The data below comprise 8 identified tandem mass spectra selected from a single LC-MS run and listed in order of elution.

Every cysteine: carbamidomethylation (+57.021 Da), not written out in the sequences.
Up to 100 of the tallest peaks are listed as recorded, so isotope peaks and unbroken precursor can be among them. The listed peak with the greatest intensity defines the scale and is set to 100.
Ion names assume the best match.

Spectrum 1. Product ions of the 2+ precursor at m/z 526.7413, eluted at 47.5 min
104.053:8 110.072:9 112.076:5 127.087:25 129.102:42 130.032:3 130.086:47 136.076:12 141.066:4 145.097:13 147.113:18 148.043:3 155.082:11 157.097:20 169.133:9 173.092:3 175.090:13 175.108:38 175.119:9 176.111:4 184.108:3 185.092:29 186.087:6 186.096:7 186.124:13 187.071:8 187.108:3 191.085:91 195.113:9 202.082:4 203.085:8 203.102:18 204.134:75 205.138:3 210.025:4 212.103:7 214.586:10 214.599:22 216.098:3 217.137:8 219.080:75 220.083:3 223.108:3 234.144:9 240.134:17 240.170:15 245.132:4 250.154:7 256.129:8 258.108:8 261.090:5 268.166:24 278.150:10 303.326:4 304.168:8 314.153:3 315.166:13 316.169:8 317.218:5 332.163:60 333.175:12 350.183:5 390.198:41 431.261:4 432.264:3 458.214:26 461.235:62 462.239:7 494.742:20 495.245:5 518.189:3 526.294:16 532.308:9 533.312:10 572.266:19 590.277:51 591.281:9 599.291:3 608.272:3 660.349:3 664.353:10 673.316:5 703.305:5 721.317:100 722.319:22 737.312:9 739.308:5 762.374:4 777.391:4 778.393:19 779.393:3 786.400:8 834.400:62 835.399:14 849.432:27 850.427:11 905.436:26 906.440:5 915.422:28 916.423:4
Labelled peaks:
  147.113 y1 +K
  204.134 y2 +G
  333.175 y3 +E
  390.198 y4 +G
  461.235 y5 +A
  590.277 y6 +E
  721.317 y7 +M
  834.400 y8 +L
  905.436 y9 +A
  219.080 b2 +M[Oxidation]A
  332.163 b3 +L
  129.102 y1-H2O
  130.086 y1-NH3
  186.124 y2-H2O
  187.108 y2-NH3
  315.166 y3-H2O
  572.266 y6-H2O
  703.305 y7-H2O
  155.082 b2-CH4SO
  268.166 b3-CH4SO
  314.153 b3-H2O
  191.085 a2
  304.168 a3
  494.742 precursor-CH4SO++
  187.071 GE internal
  217.137 LM-CO internal
  245.132 LM internal
  258.108 EAG internal
  261.090 ME internal
  316.169 ALM internal
  104.053 imm M
  205.138 y2 M+1
  220.083 b2 M+1
  462.239 y5 M+1
  495.245 precursor-CH4SO++ M+1
  591.281 y6 M+1
  722.319 y7 M+1
  835.399 y8 M+1
  906.440 y9 M+1
Candidate: M[Oxidation]ALMEAGEGK (confidence 99%)
Monoisotopic mass: 1051.4678 Da | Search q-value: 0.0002

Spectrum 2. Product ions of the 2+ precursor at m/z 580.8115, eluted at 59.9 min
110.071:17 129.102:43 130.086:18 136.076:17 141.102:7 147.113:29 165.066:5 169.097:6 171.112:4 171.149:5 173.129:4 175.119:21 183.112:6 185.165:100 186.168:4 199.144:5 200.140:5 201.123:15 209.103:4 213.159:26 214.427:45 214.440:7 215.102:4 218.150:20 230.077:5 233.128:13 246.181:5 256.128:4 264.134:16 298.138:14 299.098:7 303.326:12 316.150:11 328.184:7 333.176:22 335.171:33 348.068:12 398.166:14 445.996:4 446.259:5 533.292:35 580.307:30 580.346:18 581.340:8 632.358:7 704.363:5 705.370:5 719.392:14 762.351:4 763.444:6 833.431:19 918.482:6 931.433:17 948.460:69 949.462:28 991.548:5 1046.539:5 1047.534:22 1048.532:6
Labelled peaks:
  147.113 y1 +K
  218.150 y2 +A
  333.176 y3 +D
  446.259 y4 +L
  533.292 y5 +S
  632.358 y6 +V
  719.392 y7 +S
  833.431 y8 +N
  948.460 y9 +D
  1047.534 y10 +V
  213.159 b2 +IV
  328.184 b3 +D
  129.102 y1-H2O
  130.086 y1-NH3
  200.140 y2-H2O
  201.123 y2-NH3
  316.150 y3-NH3
  931.433 y9-NH3
  185.165 a2
  215.102 VD internal
  230.077 DN internal
  186.168 a2 M+1
  949.462 y9 M+1
  1048.532 y10 M+1
Candidate: IVDNSVSLDAK (confidence 99%)
Monoisotopic mass: 1159.6085 Da | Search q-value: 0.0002

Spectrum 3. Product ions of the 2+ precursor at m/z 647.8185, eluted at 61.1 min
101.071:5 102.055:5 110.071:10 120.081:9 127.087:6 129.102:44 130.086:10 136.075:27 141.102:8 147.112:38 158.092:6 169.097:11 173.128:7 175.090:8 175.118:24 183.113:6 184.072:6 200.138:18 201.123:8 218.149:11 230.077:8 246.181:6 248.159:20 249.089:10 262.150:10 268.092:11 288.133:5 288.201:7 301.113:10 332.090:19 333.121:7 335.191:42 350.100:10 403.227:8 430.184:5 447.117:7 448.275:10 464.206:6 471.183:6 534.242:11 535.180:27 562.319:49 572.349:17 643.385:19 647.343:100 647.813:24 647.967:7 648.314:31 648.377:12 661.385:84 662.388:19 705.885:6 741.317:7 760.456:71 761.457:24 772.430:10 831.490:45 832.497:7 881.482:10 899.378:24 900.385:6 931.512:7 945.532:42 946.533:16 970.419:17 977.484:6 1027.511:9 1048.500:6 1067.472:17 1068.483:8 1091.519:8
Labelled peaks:
  147.112 y1 +K
  248.159 y2 +T
  335.191 y3 +S
  448.275 y4 +I
  562.319 y5 +N
  661.385 y6 +V
  760.456 y7 +V
  831.490 y8 +A
  945.532 y9 +N
  350.100 b3 +DSM[Oxidation]
  535.180 b5 +NA
  129.102 y1-H2O
  130.086 y1-NH3
  332.090 b3-H2O
  447.117 b4-NH3
  471.183 b5-CH4SO
  647.813 precursor++
  173.128 IS-CO internal
  183.113 IS-H2O internal
  201.123 IS internal
  333.121 M[Oxidation]NA internal
  648.314 precursor++ M+1
  662.388 y6 M+1
  761.457 y7 M+1
  832.497 y8 M+1
  946.533 y9 M+1
Candidate: DSM[Oxidation]NAVVNISTK (confidence 99%)
Monoisotopic mass: 1293.6235 Da | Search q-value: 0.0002

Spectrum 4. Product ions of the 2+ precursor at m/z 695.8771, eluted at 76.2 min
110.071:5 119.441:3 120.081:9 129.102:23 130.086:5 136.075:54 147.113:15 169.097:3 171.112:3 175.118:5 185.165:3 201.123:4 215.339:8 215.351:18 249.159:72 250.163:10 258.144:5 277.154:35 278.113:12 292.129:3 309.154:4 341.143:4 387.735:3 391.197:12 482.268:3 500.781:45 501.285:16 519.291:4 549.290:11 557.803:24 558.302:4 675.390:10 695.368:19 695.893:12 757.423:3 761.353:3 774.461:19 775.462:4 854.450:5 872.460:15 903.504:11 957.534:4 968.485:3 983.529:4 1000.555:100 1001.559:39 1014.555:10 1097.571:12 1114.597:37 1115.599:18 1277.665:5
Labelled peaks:
  147.113 y1 +K
  519.291 y4 +PFQ
  675.390 y5 +R
  774.461 y6 +V
  387.735 y6++
  903.504 y7 +E
  1000.555 y8 +P
  500.781 y8++
  1114.597 y9 +N
  557.803 y9++
  1277.665 y10 +Y
  277.154 b2 +LY
  391.197 b3 +N
  872.460 b7
  129.102 y1-H2O
  130.086 y1-NH3
  258.144 y2-NH3
  983.529 y8-NH3
  1097.571 y9-NH3
  549.290 y9-NH3++
  854.450 b7-H2O
  249.159 a2
  278.113 YN internal
  341.143 NPE internal
  482.268 PEVR internal
  120.081 imm F
  136.075 imm Y
  250.163 a2 M+1
  501.285 y8++ M+1
  558.302 y9++ M+1
  775.462 y6 M+1
  1001.559 y8 M+1
  1115.599 y9 M+1
Candidate: LYNPEVRPFQK (confidence 99%)
Monoisotopic mass: 1389.7405 Da | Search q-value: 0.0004

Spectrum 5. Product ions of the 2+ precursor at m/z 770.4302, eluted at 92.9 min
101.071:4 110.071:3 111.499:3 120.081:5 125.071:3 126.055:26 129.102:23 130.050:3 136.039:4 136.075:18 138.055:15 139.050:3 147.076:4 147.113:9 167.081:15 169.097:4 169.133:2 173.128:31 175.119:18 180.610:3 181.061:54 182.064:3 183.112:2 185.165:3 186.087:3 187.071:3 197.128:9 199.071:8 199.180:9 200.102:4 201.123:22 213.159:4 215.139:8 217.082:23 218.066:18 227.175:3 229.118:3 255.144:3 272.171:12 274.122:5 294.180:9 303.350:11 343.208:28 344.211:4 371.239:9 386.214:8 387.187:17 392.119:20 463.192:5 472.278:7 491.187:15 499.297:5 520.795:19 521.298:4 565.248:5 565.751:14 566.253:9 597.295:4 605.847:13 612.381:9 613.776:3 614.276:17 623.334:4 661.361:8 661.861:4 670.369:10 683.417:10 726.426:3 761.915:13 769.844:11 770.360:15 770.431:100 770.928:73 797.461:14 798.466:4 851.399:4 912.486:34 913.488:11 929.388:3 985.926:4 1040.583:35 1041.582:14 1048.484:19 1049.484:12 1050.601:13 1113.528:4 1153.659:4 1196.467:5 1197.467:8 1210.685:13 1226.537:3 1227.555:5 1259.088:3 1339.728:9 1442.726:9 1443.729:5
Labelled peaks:
  175.119 y1 +R
  272.171 y2 +P
  386.214 y3 +N
  499.297 y4 +L
  612.381 y5 +I
  683.417 y6 +A
  797.461 y7 +N
  912.486 y8 +D
  1040.583 y9 +K
  520.795 y9++
  1153.659 y10 +I
  1210.685 y11 +G
  605.847 y11++
  1339.728 y12 +E
  670.369 y12++
  201.123 b2 +SL
  387.187 b4 +EG
  255.144 y2-NH3
  661.361 y12-H2O++
  183.112 b2-H2O
  173.128 a2
  761.915 precursor-NH3++
  770.431 precursor++
  521.298 y9++ M+1
  661.861 y12-H2O++ M+1
  770.928 precursor++ M+1
  798.466 y7 M+1
  913.488 y8 M+1
  1041.582 y9 M+1
Candidate: SLEGIKDNAILNPR (confidence 99%)
Monoisotopic mass: 1538.8417 Da | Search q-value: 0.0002

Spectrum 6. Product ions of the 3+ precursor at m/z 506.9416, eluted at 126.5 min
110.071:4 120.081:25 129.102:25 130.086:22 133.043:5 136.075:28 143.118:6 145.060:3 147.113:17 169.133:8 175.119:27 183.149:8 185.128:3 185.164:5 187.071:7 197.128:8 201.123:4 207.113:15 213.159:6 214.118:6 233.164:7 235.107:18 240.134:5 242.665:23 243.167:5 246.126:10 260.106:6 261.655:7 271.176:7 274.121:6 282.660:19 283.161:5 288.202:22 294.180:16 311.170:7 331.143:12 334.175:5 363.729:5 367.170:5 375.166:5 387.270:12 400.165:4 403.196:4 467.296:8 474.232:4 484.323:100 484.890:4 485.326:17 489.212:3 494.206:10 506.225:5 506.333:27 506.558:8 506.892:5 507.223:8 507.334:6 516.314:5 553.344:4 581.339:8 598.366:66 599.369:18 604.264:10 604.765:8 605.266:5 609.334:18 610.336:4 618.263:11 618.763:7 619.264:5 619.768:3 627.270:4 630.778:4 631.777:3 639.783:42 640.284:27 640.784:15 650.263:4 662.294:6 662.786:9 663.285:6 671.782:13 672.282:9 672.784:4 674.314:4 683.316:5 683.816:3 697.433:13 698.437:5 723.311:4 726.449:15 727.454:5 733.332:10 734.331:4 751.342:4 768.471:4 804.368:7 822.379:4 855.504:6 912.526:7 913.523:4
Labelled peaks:
  175.119 y1 +R
  288.202 y2 +L
  387.270 y3 +V
  484.323 y4 +P
  242.665 y4++
  598.366 y5 +N
  697.433 y6 +V
  768.471 y7 +A
  855.504 y8 +S
  912.526 y9 +G
  235.107 b2 +YA
  334.175 b3 +V
  494.206 b4 +C
  751.342 b7 +LGS
  822.379 b8 +A
  271.176 y2-NH3
  467.296 y4-NH3
  581.339 y5-NH3
  733.332 b7-H2O
  804.368 b8-H2O
  207.113 a2
  145.060 GS internal
  169.133 PV-CO internal
  185.164 VL-CO internal
  197.128 PV internal
  213.159 VL internal
  214.118 VN internal
  246.126 CL-CO internal
  260.106 VC internal
  274.121 CL internal
  311.170 VNP internal
  331.143 AVC internal
  133.043 imm C(cam)
  136.075 imm Y
  243.167 y4++ M+1
  485.326 y4 M+1
  599.369 y5 M+1
  698.437 y6 M+1
  734.331 b7-H2O M+1
  913.523 y9 M+1
Candidate: YAVCLGSAVNPVLR (confidence 99%)
Monoisotopic mass: 1517.8024 Da | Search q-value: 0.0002

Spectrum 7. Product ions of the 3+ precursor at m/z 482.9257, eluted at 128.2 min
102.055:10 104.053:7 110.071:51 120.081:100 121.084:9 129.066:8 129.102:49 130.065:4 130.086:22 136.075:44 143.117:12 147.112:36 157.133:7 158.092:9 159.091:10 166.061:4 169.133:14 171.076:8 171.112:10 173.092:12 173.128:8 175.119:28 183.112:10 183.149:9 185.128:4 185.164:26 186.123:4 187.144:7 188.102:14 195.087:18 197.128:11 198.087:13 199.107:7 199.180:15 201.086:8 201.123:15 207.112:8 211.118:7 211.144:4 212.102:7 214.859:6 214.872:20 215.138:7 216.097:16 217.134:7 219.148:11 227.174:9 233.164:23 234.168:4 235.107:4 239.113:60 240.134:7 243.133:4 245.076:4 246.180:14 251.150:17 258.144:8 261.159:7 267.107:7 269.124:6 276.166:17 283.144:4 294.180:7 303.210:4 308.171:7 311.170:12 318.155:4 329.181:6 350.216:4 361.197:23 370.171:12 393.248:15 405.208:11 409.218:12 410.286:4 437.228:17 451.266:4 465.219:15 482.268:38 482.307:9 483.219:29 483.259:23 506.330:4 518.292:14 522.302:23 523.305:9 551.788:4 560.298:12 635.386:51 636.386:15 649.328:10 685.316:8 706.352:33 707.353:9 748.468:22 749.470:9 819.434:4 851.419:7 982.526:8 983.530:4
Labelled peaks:
  175.119 y1 +R
  276.166 y2 +T
  405.208 y3 +E
  518.292 y4 +I
  649.328 y5 +M
  706.352 y6 +G
  819.434 y7 +L
  201.086 b2 +AE
  158.092 y1-NH3
  437.228 y8-NH3++
  173.092 a2
  102.055 imm E
  104.053 imm M
  707.353 y6 M+1
Candidate: AEVTGVALGMIETR (confidence 90%)
Monoisotopic mass: 1445.7548 Da | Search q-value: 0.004

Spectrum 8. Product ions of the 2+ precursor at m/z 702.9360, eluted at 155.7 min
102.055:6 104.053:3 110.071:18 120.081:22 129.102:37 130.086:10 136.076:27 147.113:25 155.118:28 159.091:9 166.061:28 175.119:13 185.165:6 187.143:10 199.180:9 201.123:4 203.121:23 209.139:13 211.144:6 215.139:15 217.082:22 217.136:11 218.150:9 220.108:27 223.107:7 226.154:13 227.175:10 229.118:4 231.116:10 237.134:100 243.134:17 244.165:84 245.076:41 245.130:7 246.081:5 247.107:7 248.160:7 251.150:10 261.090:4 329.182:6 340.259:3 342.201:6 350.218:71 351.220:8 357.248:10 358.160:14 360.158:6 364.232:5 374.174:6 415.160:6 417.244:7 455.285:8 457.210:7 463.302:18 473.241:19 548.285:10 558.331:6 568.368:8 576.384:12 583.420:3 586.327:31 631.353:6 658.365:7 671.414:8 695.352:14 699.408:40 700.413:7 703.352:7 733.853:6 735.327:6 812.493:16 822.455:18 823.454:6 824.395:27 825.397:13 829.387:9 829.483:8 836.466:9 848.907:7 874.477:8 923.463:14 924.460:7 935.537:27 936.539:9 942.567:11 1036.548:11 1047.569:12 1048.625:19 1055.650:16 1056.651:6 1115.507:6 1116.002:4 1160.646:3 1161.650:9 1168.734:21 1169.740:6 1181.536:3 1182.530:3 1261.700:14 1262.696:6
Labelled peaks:
  147.113 y1 +K
  244.165 y2 +P
  357.248 y3 +I
  583.420 y5 +LL
  829.483 y7 +MD
  942.567 y8 +I
  1055.650 y9 +I
  1168.734 y10 +L
  237.134 b2 +VH
  350.218 b3 +L
  463.302 b4 +I
  576.384 b5 +I
  822.455 b7 +MD
  935.537 b8 +L
  1048.625 b9 +L
  129.102 y1-H2O
  130.086 y1-NH3
  226.154 y2-H2O
  209.139 a2
  340.259 LII internal
  342.201 DLL internal
  360.158 IMD internal
  364.232 HLI internal
  455.285 DLLI internal
  473.241 IIMD internal
  104.053 imm M
  110.071 imm H
  351.220 b3 M+1
  823.454 b7 M+1
  936.539 b8 M+1
  1056.651 y9 M+1
  1169.740 y10 M+1
Candidate: VHLIIMDLLIPK (confidence 99%)
Monoisotopic mass: 1403.8574 Da | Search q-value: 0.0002

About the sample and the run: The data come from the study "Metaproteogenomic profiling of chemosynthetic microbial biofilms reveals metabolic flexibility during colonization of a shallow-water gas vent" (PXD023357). Metaproteogenomic study of filamentous chemosynthetic microbial biofilms at a shallow-water CO2/H2S gas vent, comparing a young biofilm (grown 4 days on glass slides) with an established filament community on rocks. One sample of each stage was analysed by label-free metaproteomics, with metagenomes used for protein identification. Experimental condition: organism: microbial mat metagenome (Epsilon- and Gammaproteobacteria); material: filamentous microbial biofilm; setting: shallow-water marine gas vent, about 3 m depth; extract: total protein, Laemmli buffer and urea, in-gel trypsin digest; method: label-free nanoLC-MS/MS, C18, Q Exactive HF, data-dependent acquisition. Proteins were subjected to digestion with trypsin.